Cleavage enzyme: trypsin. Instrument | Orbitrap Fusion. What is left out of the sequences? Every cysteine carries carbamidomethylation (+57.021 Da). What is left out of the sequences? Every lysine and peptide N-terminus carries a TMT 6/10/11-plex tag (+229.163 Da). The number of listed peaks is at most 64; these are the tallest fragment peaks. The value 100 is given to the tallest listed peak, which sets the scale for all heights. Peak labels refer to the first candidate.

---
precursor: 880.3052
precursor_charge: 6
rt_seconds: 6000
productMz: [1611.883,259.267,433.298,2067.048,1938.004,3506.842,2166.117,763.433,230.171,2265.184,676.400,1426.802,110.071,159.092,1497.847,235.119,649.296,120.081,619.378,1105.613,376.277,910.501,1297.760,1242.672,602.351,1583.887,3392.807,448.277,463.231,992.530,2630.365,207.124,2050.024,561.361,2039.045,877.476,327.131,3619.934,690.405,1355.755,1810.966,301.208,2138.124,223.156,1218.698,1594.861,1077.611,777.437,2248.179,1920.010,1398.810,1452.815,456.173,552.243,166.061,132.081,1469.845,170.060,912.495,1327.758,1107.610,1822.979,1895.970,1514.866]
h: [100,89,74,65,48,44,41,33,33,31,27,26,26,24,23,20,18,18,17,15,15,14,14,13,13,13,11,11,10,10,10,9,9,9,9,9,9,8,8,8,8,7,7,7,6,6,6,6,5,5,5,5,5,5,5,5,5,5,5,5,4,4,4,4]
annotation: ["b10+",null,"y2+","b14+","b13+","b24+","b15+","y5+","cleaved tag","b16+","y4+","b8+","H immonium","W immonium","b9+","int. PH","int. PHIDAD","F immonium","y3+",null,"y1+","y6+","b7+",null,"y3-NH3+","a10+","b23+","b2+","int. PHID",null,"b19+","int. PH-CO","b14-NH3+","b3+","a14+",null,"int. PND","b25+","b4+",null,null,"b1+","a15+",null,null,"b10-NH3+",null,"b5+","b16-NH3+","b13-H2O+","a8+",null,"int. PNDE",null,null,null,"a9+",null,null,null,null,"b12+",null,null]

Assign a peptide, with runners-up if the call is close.
1. AFIESYKEANPNDEVVHIDLYKENIPHIDADVFSGWGK [99%]

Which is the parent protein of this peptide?
FMN-dependent NADH:quinone oxidoreductase 2 (azoR2, O32224), residues 25 to 62.

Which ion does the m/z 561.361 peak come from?
Peak m/z 561.361 -> b3+: the first 3 residues (AFI), charge 1+.